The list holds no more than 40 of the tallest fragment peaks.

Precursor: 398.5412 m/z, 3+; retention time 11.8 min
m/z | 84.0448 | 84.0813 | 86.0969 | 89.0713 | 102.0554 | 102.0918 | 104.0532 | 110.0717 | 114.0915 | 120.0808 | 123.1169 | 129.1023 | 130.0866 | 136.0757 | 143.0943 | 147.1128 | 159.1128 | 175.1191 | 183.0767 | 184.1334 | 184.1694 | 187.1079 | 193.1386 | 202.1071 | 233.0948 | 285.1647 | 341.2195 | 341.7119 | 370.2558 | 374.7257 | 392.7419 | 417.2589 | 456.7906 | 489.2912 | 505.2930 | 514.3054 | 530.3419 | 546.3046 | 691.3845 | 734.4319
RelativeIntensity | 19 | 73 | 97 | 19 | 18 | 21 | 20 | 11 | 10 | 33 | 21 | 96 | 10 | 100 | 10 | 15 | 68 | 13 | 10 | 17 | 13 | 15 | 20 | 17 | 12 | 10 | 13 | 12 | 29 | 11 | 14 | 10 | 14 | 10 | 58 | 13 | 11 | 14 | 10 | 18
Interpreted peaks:
147.1128 y1 +K
417.2589 y3 +NR
530.3419 y4 +L
734.4319 y6 +GF
129.1023 y1-H2O
130.0866 y1-NH3
183.0767 b2-NH3
84.0448 imm. E-H2O
84.0813 imm. K-NH3
86.0969 imm. L/I
102.0554 imm. E
104.0532 imm. M
120.0808 imm. F
Proposed peptide: AQMEGFLNRK (90%)
Modified residues: none; Theoretical neutral mass: 1192.6023 Da; Matched intensity: 43%; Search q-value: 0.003; Protein: Spectrin beta chain, non-erythrocytic 1 (SPTBN1, Q01082)

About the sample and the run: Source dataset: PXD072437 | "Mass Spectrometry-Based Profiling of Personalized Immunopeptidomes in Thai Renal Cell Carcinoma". Organism of origin: Homo sapiens. Recorded for this sample: material: kidney tumour tissue; clinical group: renal cell carcinoma; extract: HLA class I immunopeptides (W6/32 immunoprecipitation); fraction: 2. No protease digestion was performed before the peptides were measured. Instrument of acquisition: Q Exactive HF.